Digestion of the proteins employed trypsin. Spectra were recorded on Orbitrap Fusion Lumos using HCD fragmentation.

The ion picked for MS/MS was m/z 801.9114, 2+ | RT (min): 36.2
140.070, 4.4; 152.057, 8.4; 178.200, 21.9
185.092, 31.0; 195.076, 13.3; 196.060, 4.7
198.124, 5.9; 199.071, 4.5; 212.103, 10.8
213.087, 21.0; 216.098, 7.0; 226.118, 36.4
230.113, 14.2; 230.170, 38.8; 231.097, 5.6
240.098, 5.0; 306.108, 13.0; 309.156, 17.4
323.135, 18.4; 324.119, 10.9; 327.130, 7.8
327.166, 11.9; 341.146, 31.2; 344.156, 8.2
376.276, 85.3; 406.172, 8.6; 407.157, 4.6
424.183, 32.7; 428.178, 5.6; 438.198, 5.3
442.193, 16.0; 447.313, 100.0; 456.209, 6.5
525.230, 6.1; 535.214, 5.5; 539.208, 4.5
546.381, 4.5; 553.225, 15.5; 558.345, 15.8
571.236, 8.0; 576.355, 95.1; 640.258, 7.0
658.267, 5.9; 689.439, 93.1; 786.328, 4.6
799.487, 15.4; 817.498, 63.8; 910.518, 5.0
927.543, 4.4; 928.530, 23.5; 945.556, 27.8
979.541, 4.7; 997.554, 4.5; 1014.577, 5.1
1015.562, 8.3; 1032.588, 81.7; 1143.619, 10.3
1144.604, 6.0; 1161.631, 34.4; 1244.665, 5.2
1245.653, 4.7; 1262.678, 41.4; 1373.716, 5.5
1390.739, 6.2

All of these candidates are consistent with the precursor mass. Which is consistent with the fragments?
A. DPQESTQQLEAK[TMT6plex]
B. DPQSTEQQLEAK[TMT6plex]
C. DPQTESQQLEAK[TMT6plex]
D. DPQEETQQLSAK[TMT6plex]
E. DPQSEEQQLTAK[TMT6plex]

C
Matched fragment ions of the b and y series: 12 for A, 13 for B, 16 for C, 6 for D and 7 for E.

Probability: 0.99
Identified fragments: 376.276 is y(1), 447.313 is y(2), 576.355 is y(3), 689.439 is y(4), 817.498 is y(5), 945.556 is y(6), 1032.588 is y(7), 1161.631 is y(8), 1262.678 is y(9), 1390.739 is y(10), 213.087 is b(2), 341.146 is b(3), 442.193 is b(4), 571.236 is b(5), 658.267 is b(6), 786.328 is b(7), 558.345 is y(3)-H2O, 799.487 is y(5)-H2O, 927.543 is y(6)-H2O, 928.530 is y(6)-NH3, 1014.577 is y(7)-H2O, 1015.562 is y(7)-NH3, 1143.619 is y(8)-H2O, 1144.604 is y(8)-NH3, 1244.665 is y(9)-H2O, 1245.653 is y(9)-NH3, 1373.716 is y(10)-NH3, 195.076 is b(2)-H2O, 323.135 is b(3)-H2O, 324.119 is b(3)-NH3, 424.183 is b(4)-H2O, 553.225 is b(5)-H2O, 640.258 is b(6)-H2O, 185.092 is a(2), 198.124 is int. PQ-CO, 212.103 is int. QT-H2O, 216.098 is int. SQ, 226.118 is int. PQ, 230.113 is int. QT, 231.097 is int. TE, 309.156 is int. PQT-H2O, 327.166 is int. PQT, 344.156 is int. SQQ, 456.209 is int. PQTE, 230.170 is intact tag